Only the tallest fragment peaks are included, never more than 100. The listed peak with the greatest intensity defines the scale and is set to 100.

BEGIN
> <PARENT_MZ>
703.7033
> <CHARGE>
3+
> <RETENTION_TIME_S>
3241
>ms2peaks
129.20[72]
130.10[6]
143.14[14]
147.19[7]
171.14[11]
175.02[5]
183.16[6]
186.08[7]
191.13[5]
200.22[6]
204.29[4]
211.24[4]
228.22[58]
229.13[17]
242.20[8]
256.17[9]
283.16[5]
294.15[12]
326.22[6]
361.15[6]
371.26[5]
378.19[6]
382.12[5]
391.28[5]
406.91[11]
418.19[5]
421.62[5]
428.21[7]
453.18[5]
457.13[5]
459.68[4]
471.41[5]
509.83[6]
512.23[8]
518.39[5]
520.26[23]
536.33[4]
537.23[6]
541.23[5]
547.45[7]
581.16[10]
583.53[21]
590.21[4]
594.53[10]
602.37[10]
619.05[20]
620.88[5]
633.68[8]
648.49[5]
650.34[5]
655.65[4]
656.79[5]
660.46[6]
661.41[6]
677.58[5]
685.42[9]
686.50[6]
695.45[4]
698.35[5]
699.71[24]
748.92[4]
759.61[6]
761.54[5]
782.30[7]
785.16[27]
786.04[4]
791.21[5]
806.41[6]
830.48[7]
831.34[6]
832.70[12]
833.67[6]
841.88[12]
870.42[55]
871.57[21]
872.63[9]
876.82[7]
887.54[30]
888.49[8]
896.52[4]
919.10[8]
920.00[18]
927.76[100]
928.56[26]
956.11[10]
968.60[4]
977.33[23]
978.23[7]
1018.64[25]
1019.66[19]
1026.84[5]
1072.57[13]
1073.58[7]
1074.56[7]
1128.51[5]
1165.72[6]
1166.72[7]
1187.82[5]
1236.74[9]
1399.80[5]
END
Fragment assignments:
  175.02 y1 +R
  830.48 y7
  887.54 y8 +G
  1072.57 y10 +GK
  594.53 y11++ +D
  699.71 y13++ +PI
  785.16 y15++ +GN
  841.88 y16++ +L
  870.42 y17++ +G
  927.76 y18++ +D
  619.05 y18+++
  977.33 y19++ +V
  256.17 b2 +(+57.02)-VV
  371.26 b3 +D
  428.21 b4 +G
  541.23 b5 +L
  602.37 y5-H2O
  832.70 y16-H2O++
  129.20 a1
  228.22 a2
  888.49 y8 isotope
  1073.58 y10 isotope
Call: (+57.02)-VVDGLGNPIDGKGPIQSTER [likely]
Observed mass: 2108.088 Da

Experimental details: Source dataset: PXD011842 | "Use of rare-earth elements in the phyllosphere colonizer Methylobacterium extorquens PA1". Organism(s): Methylorubrum extorquens PA1. Recorded for this sample: strain: PA1; material: bacterial cells. Proteins were proteolysed with trypsin. Mass spectrometer: Orbitrap Fusion. Fragmentation method: HCD. Fragment masses are of low resolution, good to about 0.5 m/z.